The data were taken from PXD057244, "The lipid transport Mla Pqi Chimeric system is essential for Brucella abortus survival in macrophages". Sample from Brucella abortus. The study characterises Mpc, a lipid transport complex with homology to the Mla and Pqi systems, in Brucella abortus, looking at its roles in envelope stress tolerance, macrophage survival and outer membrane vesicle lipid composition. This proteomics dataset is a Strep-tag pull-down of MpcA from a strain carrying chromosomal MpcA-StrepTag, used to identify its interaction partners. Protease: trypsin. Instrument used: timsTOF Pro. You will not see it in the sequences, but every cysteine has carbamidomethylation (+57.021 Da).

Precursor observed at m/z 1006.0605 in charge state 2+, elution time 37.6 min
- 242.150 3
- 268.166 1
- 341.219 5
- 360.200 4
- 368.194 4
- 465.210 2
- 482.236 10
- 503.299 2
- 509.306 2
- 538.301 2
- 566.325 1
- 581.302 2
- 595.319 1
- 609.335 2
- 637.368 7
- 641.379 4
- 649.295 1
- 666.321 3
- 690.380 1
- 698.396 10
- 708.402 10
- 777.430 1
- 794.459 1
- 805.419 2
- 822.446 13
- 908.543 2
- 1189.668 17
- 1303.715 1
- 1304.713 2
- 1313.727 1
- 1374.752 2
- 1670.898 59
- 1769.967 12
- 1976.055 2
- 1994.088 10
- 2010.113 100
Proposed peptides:
#1 LQVPAGAANPSPPIGPALGQR	near certain, 99%
Calculated mass: 2010.1011 Da; Error: +2.7 ppm; Matched intensity: 58%; Backbone bonds with an ion: 12 of 20; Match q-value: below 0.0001; Taxon: Brucella abortus; Stretches of unproven order: L1-Q2, P4-A5, P10-S11, P13-I14, P16-L18, G19-R21
Labelled peaks: 242.150 -> b2; 268.166 -> int VPA; 341.219 -> b3; 360.200 -> y3; 368.194 -> int PAGAA; 482.236 -> int PAGAAN; 503.299 -> y10++; 509.306 -> b5; 538.301 -> y11-NH3++; 566.325 -> b6; 637.368 -> b7; 641.379 -> y6; 698.396 -> y7; 708.402 -> b8; 794.459 -> y8-NH3; 805.419 -> b9-NH3; 822.446 -> b9; 908.543 -> y9; 1189.668 -> y12; 1303.715 -> y13; 1304.713 -> y13 M+1; 1313.727 -> b14; 1374.752 -> y14; 1670.898 -> y18; 1769.967 -> y19